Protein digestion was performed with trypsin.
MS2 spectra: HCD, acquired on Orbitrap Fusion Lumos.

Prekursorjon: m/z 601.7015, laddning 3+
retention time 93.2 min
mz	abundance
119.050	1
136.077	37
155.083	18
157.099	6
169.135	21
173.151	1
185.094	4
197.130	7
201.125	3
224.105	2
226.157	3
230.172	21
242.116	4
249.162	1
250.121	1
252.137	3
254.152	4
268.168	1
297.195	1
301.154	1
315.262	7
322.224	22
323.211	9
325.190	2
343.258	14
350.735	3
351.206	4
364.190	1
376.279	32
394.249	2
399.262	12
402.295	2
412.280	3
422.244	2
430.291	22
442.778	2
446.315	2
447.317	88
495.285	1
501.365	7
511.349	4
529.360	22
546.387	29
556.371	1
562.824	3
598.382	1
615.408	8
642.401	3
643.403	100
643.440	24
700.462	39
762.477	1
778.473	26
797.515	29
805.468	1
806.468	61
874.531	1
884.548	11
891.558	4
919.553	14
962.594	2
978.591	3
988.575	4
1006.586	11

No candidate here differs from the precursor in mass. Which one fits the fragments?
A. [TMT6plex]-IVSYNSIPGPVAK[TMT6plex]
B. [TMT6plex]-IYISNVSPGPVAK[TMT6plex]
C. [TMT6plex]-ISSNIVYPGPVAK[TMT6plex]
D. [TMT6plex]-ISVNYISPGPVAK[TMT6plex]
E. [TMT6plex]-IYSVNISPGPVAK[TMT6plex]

D
Ion matches (b and y): 13 for A, 14 for B, 12 for C, 18 for D and 15 for E.

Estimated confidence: near certain
Peak labels: immonium Y (136.077), internal PG (155.083), internal SP-CO (157.099), internal PV-CO (169.135), internal SP (185.094), internal PV (197.130), internal IS (201.125), internal SPG-H2O (224.105), cleaved tag (230.172), internal SPG (242.116), internal PGP (252.137), internal GPV (254.152), internal PVA (268.168), internal SVN (301.154), a1 (315.262), y4²⁺ (322.224), internal GPVA (325.190), b1 (343.258), y5²⁺ (350.735), internal PGPV (351.206), internal YIS (364.190), y1 (376.279), y6²⁺ (399.262), a2 (402.295), b2-H2O (412.280), internal PGPVA (422.244), b2 (430.291), y7²⁺ (442.778), y2 (447.317), a3 (501.365), b3-H2O (511.349), b3 (529.360), y3 (546.387), a4 (615.408), b4 (643.403), y4 (643.440), y5 (700.462), a5 (778.473), y6 (797.515), b5 (806.468), y7 (884.548), a6 (891.558), b6 (919.553), a7 (978.591), b7-H2O (988.575), b7 (1006.586)